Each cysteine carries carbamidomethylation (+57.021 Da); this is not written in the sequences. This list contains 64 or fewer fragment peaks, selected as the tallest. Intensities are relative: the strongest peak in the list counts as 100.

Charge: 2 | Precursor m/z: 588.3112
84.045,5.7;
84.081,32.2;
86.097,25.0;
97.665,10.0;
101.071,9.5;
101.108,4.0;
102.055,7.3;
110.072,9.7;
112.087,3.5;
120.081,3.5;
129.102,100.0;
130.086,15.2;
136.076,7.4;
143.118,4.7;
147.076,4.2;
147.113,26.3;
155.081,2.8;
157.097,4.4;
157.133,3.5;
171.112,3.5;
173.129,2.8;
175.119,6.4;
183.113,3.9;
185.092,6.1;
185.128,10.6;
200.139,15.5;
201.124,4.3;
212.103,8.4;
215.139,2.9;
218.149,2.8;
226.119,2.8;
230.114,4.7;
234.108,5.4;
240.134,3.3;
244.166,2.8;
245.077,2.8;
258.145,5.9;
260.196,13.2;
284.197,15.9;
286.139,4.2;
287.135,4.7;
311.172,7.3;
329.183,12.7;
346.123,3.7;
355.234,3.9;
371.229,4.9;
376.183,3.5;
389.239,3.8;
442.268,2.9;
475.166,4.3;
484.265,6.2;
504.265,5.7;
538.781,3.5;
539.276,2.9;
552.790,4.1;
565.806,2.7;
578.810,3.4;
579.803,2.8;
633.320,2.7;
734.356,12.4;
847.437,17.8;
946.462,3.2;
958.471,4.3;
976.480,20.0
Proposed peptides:
  AKEITEDELK, 99%
Modified residues: none
Backbone bonds with an ion: 8 of 9
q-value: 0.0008
Neutral mass: 1174.608 Da
Marked peaks:
84.045,5.7 <immonium E-H2O>;
84.081,32.2 <immonium K-NH3>;
86.097,25.0 <immonium L/I>;
97.665,10.0 <?>;
101.071,9.5 <?>;
101.108,4.0 <immonium K>;
102.055,7.3 <immonium E>;
110.072,9.7 <?>;
112.087,3.5 <?>;
120.081,3.5 <?>;
129.102,100.0 <y1-H2O>;
130.086,15.2 <y1-NH3>;
136.076,7.4 <?>;
143.118,4.7 <?>;
147.076,4.2 <?>;
147.113,26.3 <y1>;
155.081,2.8 <?>;
157.097,4.4 <?>;
157.133,3.5 <?>;
171.112,3.5 <?>;
173.129,2.8 <?>;
175.119,6.4 <?>;
183.113,3.9 <b2-NH3>;
185.092,6.1 <?>;
185.128,10.6 <?>;
200.139,15.5 <b2>;
201.124,4.3 <?>;
212.103,8.4 <?>;
215.139,2.9 <?>;
218.149,2.8 <?>;
226.119,2.8 <?>;
230.114,4.7 <?>;
234.108,5.4 <?>;
240.134,3.3 <?>;
244.166,2.8 <?>;
245.077,2.8 <?>;
258.145,5.9 <?>;
260.196,13.2 <y2>;
284.197,15.9 <?>;
286.139,4.2 <?>;
287.135,4.7 <?>;
311.172,7.3 <b3-H2O>;
329.183,12.7 <b3>;
346.123,3.7 <int TED>;
355.234,3.9 <?>;
371.229,4.9 <y3-H2O>;
376.183,3.5 <?>;
389.239,3.8 <y3>;
442.268,2.9 <b4>;
475.166,4.3 <int TEDE>;
484.265,6.2 <?>;
504.265,5.7 <y4>;
538.781,3.5 <?>;
539.276,2.9 <?>;
552.790,4.1 <y9++>;
565.806,2.7 <?>;
578.810,3.4 <?>;
579.803,2.8 <p-NH3++>;
633.320,2.7 <?>;
734.356,12.4 <y6>;
847.437,17.8 <y7>;
946.462,3.2 <?>;
958.471,4.3 <y8-H2O>;
976.480,20.0 <y8>

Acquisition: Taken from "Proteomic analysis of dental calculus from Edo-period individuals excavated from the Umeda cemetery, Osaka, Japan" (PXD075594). Calculus (<10 mg) decalcified with EDTA (Tryps-IN protocol); EDTA supernatant and washed pellet fractions digested with trypsin and Lys-C, C18 StageTip cleanup; LC-MS/MS on Orbitrap Q Exactive Plus. Experimental condition: organism: Homo sapiens; material: dental calculus (archaeological). Peptides were produced with trypsin as the protease. These are HCD spectra acquired on Q Exactive Plus.